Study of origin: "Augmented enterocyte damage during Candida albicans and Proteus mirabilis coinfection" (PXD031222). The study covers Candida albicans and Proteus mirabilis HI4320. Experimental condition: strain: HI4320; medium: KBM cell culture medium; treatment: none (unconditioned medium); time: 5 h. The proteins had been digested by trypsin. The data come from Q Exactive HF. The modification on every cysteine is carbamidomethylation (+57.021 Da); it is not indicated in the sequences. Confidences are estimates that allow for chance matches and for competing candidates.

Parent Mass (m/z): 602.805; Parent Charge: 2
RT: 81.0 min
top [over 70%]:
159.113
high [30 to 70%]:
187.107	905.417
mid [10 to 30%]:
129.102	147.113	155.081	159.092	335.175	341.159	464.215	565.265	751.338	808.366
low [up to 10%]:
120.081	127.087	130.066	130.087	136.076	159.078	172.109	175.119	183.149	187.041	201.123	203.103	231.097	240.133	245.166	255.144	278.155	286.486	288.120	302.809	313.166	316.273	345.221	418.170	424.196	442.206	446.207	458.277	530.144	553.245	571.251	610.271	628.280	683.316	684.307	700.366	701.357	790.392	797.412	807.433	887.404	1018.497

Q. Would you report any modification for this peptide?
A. No reportable modification.

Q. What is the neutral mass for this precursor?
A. 1203.595 Da, calculated as (m/z − 1.00728) × 2.

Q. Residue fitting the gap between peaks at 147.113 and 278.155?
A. The two peaks differ by 131.042; this matches methionine (M), residue mass 131.040.

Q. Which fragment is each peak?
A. 147.113 (y1+ +K) | 278.155 (y2+ +M) | 335.175 (y3+ +G) | 464.215 (y4+ +E) | 565.265 (y5+ +T) | 751.338 (y6+ +W) | 808.366 (y7+ +G) | 905.417 (y8+ +P) | 1018.497 (y9+ +I) | 187.107 (b2+ +SV) | 129.102 (y1-H2O+) | 130.087 (y1-NH3+) | 446.207 (y4-H2O+) | 887.404 (y8-H2O+) | 159.113 (a2+) | 127.087 (internal PG-CO) | 155.081 (internal PG) | 203.103 (internal TE-CO) | 231.097 (internal TE) | 288.120 (internal TEG) | 341.159 (internal PGW) | 442.206 (internal PGWT) | 571.251 (internal PGWTE) | 159.092 (Imm-W)

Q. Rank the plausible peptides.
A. SVIPGWTEGMK - very high, 99%

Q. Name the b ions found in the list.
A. b2.